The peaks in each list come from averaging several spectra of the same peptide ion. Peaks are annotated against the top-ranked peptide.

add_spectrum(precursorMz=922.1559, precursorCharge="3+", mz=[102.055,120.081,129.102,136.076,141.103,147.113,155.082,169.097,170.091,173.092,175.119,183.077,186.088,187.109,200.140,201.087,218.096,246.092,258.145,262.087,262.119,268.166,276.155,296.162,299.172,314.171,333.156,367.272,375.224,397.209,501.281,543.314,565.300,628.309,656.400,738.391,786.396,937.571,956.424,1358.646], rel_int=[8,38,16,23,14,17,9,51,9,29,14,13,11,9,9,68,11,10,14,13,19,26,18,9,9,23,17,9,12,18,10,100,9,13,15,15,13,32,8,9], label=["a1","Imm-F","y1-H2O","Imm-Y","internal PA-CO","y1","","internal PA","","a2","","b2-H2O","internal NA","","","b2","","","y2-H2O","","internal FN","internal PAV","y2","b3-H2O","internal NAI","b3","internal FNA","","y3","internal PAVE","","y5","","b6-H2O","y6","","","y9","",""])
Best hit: EALFNAIAAYASNIENLPALLPAVEK and a sodium ion in place of a proton (+21.982 Da), position not fixed by the fragments, fairly confident
Protein: Flavohemoprotein (hmp, P24232); Species: Escherichia coli

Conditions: Taxonomy: Escherichia coli. Peptide fragmentation: HCD.